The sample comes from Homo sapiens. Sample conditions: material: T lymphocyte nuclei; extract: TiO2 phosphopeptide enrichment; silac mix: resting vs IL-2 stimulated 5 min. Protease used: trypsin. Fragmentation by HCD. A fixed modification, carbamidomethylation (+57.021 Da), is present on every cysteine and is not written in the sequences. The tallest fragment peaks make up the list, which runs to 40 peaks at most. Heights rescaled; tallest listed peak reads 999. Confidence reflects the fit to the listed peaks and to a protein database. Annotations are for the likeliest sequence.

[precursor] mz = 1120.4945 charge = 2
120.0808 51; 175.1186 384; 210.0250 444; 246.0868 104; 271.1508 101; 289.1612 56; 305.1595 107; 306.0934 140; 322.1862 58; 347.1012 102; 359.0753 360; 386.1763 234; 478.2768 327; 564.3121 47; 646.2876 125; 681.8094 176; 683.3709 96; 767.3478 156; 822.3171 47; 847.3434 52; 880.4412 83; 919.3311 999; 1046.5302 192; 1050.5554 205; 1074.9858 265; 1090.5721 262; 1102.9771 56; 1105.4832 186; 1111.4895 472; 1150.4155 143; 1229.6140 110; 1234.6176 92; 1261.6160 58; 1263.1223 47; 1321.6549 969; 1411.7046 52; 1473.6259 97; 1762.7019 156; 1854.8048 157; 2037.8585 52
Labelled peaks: 175.12 y1 +R, 322.19 y2 +F, 478.28 y4 +GV, 767.35 y6 +CE, 880.44 y7 +L, 1090.57 y9 +PL, 1234.62 y11 +GS, 1321.65 y12 +S, 1854.80 y17, 271.15 b3 +GGR, 386.18 b4 +D, 919.33 b9, 1150.42 b12 +SGS, 1473.63 b15 +PLL, 1762.70 b17 +CE, 305.16 y2-NH3, 1111.49 precursor-H2O^2, 347.10 int CEG, 120.08 Imm-F
Peptide: GGRDSCNGDSGSPLLCEGVFR
Conf.: secure, 99%
Formula: C89H142N30O34S2
Precursor mass error: -0.1 ppm
Taxon: Homo sapiens
Precursor neutral mass: 2238.974 Da
Stretches of unproven order: G1-R3, S5-D9, G11-S12, P13-L14, C16-E17, G18-V19